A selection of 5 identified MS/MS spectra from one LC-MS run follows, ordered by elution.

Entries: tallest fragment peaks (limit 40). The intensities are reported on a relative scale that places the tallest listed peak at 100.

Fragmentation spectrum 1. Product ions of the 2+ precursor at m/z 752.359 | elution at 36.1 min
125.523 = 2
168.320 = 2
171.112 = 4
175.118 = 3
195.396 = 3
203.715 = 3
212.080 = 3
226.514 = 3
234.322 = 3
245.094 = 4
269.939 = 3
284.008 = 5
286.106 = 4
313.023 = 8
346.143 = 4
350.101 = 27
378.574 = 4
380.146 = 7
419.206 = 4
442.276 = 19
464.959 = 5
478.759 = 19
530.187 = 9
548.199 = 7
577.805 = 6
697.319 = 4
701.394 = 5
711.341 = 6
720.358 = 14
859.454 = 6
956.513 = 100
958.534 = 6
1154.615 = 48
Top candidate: SDM(ox)PTPGTSATPGLR
Assignment confidence: 0.90
Formula: C61H102N18O24S
Organism: Homo sapiens
Neutral mass: 1502.703 Da
Peak labels: y1 = 175.118, y4 = 442.276, y7 = 701.394, y9 = 859.454, y10 = 956.513, y10 2+ = 478.759, y12 = 1154.615, y12 2+ = 577.805, b3 = 350.101, b5 = 548.199, b5-H2O = 530.187, prec-CH4SO 2+ = 720.358, GL internal = 171.112, M(ox)P internal = 245.094, M(ox)PT internal = 346.143

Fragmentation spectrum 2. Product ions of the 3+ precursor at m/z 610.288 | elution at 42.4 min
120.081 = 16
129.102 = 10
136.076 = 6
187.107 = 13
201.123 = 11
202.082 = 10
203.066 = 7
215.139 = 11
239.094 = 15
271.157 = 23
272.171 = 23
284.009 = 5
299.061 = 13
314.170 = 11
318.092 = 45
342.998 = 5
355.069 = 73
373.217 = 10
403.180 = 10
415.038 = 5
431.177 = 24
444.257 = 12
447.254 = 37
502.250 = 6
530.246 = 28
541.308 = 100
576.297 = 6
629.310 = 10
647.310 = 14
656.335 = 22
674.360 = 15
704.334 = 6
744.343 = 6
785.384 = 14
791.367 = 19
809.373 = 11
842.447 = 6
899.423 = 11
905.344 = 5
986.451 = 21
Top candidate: SDDLVVDVSNEDPATPR
Assignment confidence: 0.99
Formula: C75H121N21O32
Organism: Homo sapiens
Neutral mass: 1827.842 Da
Peak labels: y2 = 272.171, y3 = 373.217, y4 = 444.257, y5 = 541.308, y5 2+ = 271.157, y6 = 656.335, y7 = 785.384, y8 = 899.423, y9 = 986.451, b2 = 203.066, b3 = 318.092, b4 = 431.177, b5 = 530.246, b6 = 629.310, b7 = 744.343, a4 = 403.180, a5 = 502.250, VS internal = 187.107, SN internal = 202.082, VVD internal = 314.170

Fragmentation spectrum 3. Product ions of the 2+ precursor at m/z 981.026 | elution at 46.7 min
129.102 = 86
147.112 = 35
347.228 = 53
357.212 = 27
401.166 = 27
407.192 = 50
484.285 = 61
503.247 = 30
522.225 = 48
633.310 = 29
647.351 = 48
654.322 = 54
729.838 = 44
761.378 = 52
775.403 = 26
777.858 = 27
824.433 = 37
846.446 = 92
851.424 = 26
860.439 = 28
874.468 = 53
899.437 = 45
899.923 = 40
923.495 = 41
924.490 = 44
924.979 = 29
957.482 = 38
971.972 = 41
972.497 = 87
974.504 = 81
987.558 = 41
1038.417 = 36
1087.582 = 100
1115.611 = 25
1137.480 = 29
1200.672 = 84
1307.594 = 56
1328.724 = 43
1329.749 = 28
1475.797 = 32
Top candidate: IKDEFQLLQAQYHSLK
Assignment confidence: 0.99
Formula: C90H141N23O26
Organism: Homo sapiens
Neutral mass: 1960.037 Da
Peak labels: y1 = 147.112, y3 = 347.228, y4 = 484.285, y5 = 647.351, y6 = 775.403, y7 = 846.446, y8 = 974.504, y9 = 1087.582, y10 = 1200.672, y11 = 1328.724, y12 = 1475.797, y14 2+ = 860.439, y15 2+ = 924.490, b3 = 357.212, b6 = 761.378, b7 = 874.468, b8 = 987.558, b9 = 1115.611, b14 2+ = 851.424, y1-H2O = 129.102, y8-NH3 = 957.482, prec-NH3 2+ = 972.497

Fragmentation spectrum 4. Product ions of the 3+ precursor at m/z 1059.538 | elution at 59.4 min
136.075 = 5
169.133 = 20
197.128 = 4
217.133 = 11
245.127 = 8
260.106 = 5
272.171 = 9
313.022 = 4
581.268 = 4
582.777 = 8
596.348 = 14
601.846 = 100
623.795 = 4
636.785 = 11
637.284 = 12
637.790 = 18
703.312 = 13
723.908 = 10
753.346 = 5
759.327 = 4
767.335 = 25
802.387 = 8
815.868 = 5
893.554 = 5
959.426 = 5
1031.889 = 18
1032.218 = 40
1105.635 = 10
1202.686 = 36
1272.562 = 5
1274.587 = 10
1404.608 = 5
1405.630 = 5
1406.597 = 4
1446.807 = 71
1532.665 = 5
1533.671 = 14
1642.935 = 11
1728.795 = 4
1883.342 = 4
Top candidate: PAYSFHVTADGQMQPVPFPPDALIGPGIPR via the M+1 peak
Assignment confidence: 0.90
Formula: C147H219N37O40S
Organism: Homo sapiens
Neutral mass: 3175.592 Da (M+1 peak)
Peak labels: y2 = 272.171, y6 = 596.348, y9 = 893.554, y11 = 1105.635, y12 = 1202.686, y12 2+ = 601.846, y14 = 1446.807, y14 2+ = 723.908, y16 = 1642.935, b6 = 703.312, b7 = 802.387, b12 = 1274.587, b12 2+ = 637.790, b13 = 1405.630, b14 = 1533.671, b14 2+ = 767.335, b15 2+ = 815.868, PV-CO internal = 169.133, PV internal = 197.128, PF-CO internal = 217.133, PF internal = 245.127, QM internal = 260.106, imm. Y = 136.075

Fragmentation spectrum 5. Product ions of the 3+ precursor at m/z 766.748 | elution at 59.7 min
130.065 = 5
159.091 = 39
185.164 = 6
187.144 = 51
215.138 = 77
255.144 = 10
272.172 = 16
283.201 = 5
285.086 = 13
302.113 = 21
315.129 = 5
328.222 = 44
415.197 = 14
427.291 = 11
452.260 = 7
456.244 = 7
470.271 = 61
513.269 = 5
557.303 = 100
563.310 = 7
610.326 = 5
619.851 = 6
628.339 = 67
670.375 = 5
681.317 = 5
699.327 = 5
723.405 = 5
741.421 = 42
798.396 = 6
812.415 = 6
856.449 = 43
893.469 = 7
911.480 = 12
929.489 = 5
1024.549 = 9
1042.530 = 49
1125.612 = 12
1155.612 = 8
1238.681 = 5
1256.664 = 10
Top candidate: TLIVGGEASTLTIWDLASPTPR
Assignment confidence: 0.99
Formula: C103H168N26O33
Organism: Homo sapiens
Neutral mass: 2297.222 Da
Peak labels: y2 = 272.172, y4 = 470.271, y5 = 557.303, y6 = 628.339, y8 = 856.449, y9 = 1042.530, y10 = 1155.612, y11 = 1256.664, b2 = 215.138, b3 = 328.222, b4 = 427.291, b7 = 670.375, b10 = 929.489, y2-NH3 = 255.144, y4-H2O = 452.260, y6-H2O = 610.326, b8-H2O = 723.405, b10-H2O = 911.480, b12-H2O = 1125.612, a2 = 187.144, WD internal = 302.113, GGEA internal = 315.129, IWD internal = 415.197, imm. W = 159.091

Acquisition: The sample derives from Homo sapiens. Protease used: trypsin. How were the ions fragmented? By HCD.